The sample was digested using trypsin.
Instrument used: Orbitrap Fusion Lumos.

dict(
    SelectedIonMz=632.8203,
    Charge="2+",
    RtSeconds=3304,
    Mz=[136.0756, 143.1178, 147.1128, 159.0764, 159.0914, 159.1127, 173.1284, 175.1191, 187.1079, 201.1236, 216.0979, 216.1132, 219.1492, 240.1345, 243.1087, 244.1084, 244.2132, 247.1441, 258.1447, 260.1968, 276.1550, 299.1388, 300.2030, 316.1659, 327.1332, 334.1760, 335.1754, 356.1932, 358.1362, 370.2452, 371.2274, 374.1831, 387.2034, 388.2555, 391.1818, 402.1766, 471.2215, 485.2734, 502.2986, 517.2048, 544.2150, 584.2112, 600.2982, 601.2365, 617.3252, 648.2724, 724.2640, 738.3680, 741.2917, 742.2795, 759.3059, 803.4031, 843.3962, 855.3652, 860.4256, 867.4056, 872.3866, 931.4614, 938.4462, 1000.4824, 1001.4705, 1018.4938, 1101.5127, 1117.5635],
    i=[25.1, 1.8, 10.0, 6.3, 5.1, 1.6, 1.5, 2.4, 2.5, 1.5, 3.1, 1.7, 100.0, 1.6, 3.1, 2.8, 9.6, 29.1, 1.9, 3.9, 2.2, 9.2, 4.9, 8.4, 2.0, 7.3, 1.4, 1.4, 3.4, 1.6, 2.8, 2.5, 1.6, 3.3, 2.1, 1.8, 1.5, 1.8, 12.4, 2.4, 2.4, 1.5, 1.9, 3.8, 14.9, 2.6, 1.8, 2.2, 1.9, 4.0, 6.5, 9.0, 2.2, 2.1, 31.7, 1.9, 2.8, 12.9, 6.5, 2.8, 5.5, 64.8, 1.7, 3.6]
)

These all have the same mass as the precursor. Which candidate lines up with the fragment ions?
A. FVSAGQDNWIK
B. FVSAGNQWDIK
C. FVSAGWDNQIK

Candidate C: FVSAGWDNQIK. The b and y ions that match come to 9 for A, 9 for B and 12 for C.

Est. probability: 99%
What each peak is: y1 147.1128, y2 260.1968, y3 388.2555, y4 502.2986, y5 617.3252, y6 803.4031, y7 860.4256, y8 931.4614, y9 1018.4938, y10 1117.5635, b2 247.1441, b3 334.1760, y3-H2O 370.2452, y3-NH3 371.2274, y4-NH3 485.2734, y5-NH3 600.2982, y7-NH3 843.3962, y9-H2O 1000.4824, y9-NH3 1001.4705, b3-H2O 316.1659, b4-H2O 387.2034, a2 219.1492, int SA 159.0764, int VS-CO 159.1127, int VS 187.1079, int SAG 216.0979, int GW-CO 216.1132, int VSA-H2O 240.1345, int NQ 243.1087, int GW 244.1084, int VSA 258.1447, int NQI 356.1932, int DNQ 358.1362, int SAGW 402.1766, int DNQI 471.2215, int WDNQ 544.2150, immonium W 159.0914